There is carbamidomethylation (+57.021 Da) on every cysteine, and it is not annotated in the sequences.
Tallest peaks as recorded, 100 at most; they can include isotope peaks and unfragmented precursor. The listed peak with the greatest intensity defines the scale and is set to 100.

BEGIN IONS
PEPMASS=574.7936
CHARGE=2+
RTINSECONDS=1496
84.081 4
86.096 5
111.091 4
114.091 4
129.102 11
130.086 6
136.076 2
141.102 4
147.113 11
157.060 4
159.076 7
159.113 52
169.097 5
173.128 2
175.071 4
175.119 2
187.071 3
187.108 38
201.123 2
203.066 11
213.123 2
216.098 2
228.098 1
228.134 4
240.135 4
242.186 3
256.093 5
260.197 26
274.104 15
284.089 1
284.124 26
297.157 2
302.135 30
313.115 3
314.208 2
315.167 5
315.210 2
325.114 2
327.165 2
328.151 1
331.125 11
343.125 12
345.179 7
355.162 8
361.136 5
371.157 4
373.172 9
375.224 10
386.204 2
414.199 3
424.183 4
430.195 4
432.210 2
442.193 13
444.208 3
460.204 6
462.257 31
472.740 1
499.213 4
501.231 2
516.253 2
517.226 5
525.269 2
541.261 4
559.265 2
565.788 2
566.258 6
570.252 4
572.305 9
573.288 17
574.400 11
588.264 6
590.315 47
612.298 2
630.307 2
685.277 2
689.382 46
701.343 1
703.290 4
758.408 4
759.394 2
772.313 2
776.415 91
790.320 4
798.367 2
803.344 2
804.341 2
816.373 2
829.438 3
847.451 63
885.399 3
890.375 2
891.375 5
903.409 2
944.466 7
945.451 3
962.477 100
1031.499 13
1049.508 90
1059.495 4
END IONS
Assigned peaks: [(962.477, "y9"), (776.415, "y7"), (1049.508, "y10"), (847.451, "y8"), (159.113, "a2"), (590.315, "y5"), (689.382, "y6"), (187.108, "b2"), (462.257, "y4"), (302.135, "b3"), (284.124, "b3-H2O"), (260.197, "y2"), (274.104, "internal SDA"), (442.193, "b5-H2O"), (1031.499, "y10-H2O"), (147.113, "y1"), (331.125, "internal QSD"), (129.102, "y1-H2O"), (203.066, "internal SD"), (375.224, "y3"), (572.305, "y5-H2O"), (373.172, "b4"), (355.162, "b4-H2O"), (944.466, "y9-H2O"), (345.179, "a4"), (159.076, "internal AS"), (130.086, "y1-NH3"), (460.204, "b5"), (256.093, "internal SDA-H2O"), (315.167, "internal SVQ"), (169.097, "b2-H2O"), (361.136, "internal SDAS"), (86.096, "immonium L/I"), (175.071, "internal SD-CO"), (758.408, "y7-H2O"), (430.195, "internal VQSD"), (228.134, "internal VQ"), (84.081, "immonium K-NH3"), (541.261, "b6-H2O"), (313.115, "internal QSD-H2O"), (829.438, "y8-H2O"), (187.071, "internal DA"), (945.451, "y9-NH3"), (444.208, "internal QSDL"), (242.186, "y2-H2O"), (432.210, "a5"), (565.788, "parent-H2O^2"), (759.394, "y7-NH3"), (297.157, "internal SVQ-H2O"), (386.204, "internal ASVQ"), (516.253, "y10-H2O^2"), (216.098, "internal QS"), (472.740, "y9-H2O^2")]
ID: VSDASVQSDLK - very high, 99%
Modifications: none
Formula: C47H81N13O20
Monoisotopic mass: 1147.5721 Da
Share of listed intensity explained: 84%
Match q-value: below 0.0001
Precursor neutral mass: 1147.573 Da
Order not shown by the fragments: none

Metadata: Taxon: Lathyrus oleraceus. Recorded for this sample: material: chloroplast membrane fraction; extract: sucrose gradient membrane fraction, in-gel tryptic digest. The enzyme used for digestion was trypsin. Tandem mass spectra were obtained on Orbitrap Eclipse.